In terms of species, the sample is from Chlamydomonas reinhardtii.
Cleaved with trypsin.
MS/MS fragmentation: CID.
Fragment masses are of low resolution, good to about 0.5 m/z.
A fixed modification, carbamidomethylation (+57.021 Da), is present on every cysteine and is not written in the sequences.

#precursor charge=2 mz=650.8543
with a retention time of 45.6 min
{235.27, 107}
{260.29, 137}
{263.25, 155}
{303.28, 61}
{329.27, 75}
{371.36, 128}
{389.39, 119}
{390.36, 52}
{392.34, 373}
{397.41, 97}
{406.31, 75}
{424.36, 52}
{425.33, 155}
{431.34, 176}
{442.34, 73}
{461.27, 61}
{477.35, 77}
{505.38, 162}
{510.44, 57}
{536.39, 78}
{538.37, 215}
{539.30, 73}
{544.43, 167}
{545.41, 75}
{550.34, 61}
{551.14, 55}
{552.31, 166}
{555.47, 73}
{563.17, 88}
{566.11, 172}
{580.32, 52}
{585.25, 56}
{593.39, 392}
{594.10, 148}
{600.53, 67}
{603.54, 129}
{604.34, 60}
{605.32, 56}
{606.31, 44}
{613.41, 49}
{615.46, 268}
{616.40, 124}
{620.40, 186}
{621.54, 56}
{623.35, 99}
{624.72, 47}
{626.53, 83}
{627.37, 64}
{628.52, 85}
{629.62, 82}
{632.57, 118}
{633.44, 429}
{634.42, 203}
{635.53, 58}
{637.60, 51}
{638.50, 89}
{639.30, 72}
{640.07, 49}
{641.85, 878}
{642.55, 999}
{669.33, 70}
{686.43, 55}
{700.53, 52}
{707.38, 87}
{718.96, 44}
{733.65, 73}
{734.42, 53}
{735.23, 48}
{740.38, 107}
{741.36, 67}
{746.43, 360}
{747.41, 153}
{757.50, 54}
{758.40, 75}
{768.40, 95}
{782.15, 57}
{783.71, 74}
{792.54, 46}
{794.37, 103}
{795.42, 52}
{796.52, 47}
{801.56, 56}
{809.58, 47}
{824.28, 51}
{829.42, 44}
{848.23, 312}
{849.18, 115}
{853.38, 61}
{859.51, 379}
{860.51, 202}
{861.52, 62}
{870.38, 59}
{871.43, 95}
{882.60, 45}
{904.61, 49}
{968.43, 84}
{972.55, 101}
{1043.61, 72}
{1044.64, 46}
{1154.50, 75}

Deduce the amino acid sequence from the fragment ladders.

The precursor ion at m/z 650.8543 carries charge 2+, so its neutral mass is 1299.694 Da.

y ladder, starting at 19.018 for water plus a proton, read from the C-terminus:
y2 303.28: +284.26 = tentatively F + H, or H + M(+15.99), or K/Q + R, order unknown
y3 431.34: +128.06 = K/Q
y4 544.43: +113.09 = L/I
y5 615.46: +71.03 = A
y6 746.43: +130.97 = M
y7 859.51: +113.08 = L/I
y8 972.55: +113.04 = L/I
y9 1043.61: +71.06 = A
Taking the last y ion from MH+ leaves 257.09 = tentatively A + W, or C(+57.02) + P, or E + K/Q, or R + T, order unknown

b series (read from the N-terminus; start 1.007, a proton):
b(n) 329.27: +328.26 = a gap, not read here
b(n) 442.34: +113.07 = L/I
b(n) 555.47: +113.13 = L/I
b(n) 686.43: +130.96 = M
b(n) 757.50: +71.07 = A

Together the steps give <257.09>ALLMAL(K/Q)<284.26>, with each open stretch written as its mass. I and L are not distinguished.

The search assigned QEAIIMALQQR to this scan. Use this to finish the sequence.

QE weighs 257.101, for the gap of 257.09.
QR weighs 284.160, for the gap of 284.26.
Calculated mass 1299.697 Da; observed 1299.694 Da.

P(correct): 0.99
Marked peaks: 303.28 is y2, 329.27 is b3, 424.36 is b4-H2O, 425.33 is b4-NH3, 431.34 is y3, 442.34 is b4, 538.37 is b5-NH3, 539.30 is b5-NH3 iso1, 544.43 is y4, 545.41 is y4 iso1, 555.47 is b5, 615.46 is y5, 616.40 is y5 iso1, 641.85 is parent-H2O²⁺, 669.33 is b6-NH3, 686.43 is b6, 740.38 is b7-NH3, 741.36 is b7-NH3 iso1, 746.43 is y6, 747.41 is y6 iso1, 757.50 is b7, 859.51 is y7, 860.51 is y7 iso1, 972.55 is y8, 1043.61 is y9, 1044.64 is y9 iso1